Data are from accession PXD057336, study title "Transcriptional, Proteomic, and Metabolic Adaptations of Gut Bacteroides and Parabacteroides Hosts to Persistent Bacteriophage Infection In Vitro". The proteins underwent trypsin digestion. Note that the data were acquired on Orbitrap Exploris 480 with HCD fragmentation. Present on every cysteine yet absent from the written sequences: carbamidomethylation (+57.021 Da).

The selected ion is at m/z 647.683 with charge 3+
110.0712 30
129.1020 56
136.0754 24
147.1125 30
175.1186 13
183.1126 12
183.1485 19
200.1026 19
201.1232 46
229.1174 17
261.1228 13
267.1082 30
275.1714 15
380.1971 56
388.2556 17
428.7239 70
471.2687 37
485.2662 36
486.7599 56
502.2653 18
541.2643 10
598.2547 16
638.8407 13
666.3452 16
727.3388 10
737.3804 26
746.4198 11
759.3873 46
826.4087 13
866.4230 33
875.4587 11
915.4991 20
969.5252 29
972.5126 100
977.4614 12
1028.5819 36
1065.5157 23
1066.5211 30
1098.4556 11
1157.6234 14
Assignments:
m/z 147.1125: y1
m/z 746.4198: y6
m/z 875.4587: y7
m/z 972.5126: y8
m/z 486.7599: y8²⁺
m/z 759.3873: b8
m/z 380.1971: b8²⁺
m/z 428.7239: b9²⁺
m/z 969.5252: b10
m/z 485.2662: b10²⁺
m/z 129.1020: y1-H2O
m/z 471.2687: int(GKWV)
m/z 541.2643: int(PEEGK)
m/z 727.3388: int(PEEGKW)
m/z 110.0712: H immonium
Candidates:
* KGPNHGPAPIPEEGKWVK (fairly high)
Molecular formula: C89H137N25O24; Calculated mass: 1940.0268 Da; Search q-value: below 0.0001; Precursor neutral mass: 1940.027 Da
Probable second peptide in the scan: EVAQEAYEQVK, 2+, precursor 647.32. Ions: b2 229.1174, y5 666.3452, y6 737.3804, y7 866.4230, y9 1065.5157